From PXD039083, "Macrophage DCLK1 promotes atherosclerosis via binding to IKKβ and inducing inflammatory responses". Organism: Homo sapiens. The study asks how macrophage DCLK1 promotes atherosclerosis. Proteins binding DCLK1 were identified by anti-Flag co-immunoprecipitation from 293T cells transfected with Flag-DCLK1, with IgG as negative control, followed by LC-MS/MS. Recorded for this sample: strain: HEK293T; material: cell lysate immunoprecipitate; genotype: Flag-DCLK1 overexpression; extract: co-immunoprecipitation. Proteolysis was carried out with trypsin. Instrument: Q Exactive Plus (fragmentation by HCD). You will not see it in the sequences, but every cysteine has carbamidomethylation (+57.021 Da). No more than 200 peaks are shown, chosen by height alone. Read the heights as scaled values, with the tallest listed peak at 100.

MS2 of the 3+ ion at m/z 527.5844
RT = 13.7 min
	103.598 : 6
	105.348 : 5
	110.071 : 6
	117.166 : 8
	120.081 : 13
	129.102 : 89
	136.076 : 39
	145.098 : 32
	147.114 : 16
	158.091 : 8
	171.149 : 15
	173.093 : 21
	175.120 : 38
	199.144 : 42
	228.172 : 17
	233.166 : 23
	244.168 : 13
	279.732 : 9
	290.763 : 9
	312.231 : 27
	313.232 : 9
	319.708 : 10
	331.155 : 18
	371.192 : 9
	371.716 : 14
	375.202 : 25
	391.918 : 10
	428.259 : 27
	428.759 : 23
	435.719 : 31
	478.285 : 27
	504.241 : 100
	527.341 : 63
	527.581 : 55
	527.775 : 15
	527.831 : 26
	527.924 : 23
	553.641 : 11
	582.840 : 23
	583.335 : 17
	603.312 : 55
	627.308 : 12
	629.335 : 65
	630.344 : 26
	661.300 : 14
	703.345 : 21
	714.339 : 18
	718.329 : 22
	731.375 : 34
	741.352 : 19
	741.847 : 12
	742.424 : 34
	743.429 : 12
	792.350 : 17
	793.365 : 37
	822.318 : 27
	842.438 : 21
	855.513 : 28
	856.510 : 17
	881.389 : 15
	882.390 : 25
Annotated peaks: 504.241 -> y4, 603.312 -> y5, 175.120 -> y1, 731.375 -> y6, 375.202 -> y3, 703.345 -> b6, 741.352 -> y12^2, 714.339 -> y6-17, 228.172 -> b2, 741.847 -> y12^2 isotope, 158.091 -> y1-17
Peptide: VKESMQM[Oxidation]QVEAER, probability 0.90 / VKESM[Oxidation]QMQVEAER, probability 0.10
The peaks do not settle the modification site.
Calculated mass: 1579.7334 Da
Bond coverage: 8 of 12
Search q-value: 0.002
Taxon: Homo sapiens
Precursor neutral mass: 1579.731 Da